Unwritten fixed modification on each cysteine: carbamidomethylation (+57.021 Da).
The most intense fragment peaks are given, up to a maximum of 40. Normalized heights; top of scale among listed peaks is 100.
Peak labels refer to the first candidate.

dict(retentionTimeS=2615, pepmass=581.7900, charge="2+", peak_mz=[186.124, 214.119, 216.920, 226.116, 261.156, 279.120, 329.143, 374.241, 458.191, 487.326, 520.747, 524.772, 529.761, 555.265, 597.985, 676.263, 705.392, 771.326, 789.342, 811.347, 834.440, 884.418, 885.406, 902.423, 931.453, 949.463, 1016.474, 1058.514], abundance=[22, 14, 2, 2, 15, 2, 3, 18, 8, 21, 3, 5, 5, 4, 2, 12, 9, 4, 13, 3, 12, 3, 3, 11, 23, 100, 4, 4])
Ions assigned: a2 at 186.124, b2 at 214.119, y2 at 261.156, b3 at 329.143, y3 at 374.241, b4 at 458.191, y4 at 487.326, y8²⁺ at 524.772, b5 at 676.263, y5 at 705.392, b6-H2O at 771.326, b6 at 789.342, y6 at 834.440, b7-H2O at 884.418, b7-NH3 at 885.406, b7 at 902.423, y7-H2O at 931.453, y7 at 949.463, b8 at 1016.474
Top hit: NVDEW(diox)ILNK
Assignment confidence: 90%
Competing matches: none close
Formula: C51H79N13O18
Calculated monoisotopic mass: 1161.5666 Da
Precursor mass error: -1.0 ppm
Intensity explained: 92%
Backbone bonds with an ion: 8 of 8
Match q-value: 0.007
Protein's organism: Plasmodium falciparum
Neutral mass: 1161.565 Da
Order taken from the database: none

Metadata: This sample is of Plasmodium falciparum 3D7 origin. Recorded for this sample: material: schizonts (in human erythrocytes); extract: anti-HA immunoprecipitate, SDS-PAGE gel band; fraction: gel band A. The protein sample was treated with trypsin for digestion. For these measurements the instrument was Orbitrap Fusion Lumos and fragmentation was done by CID.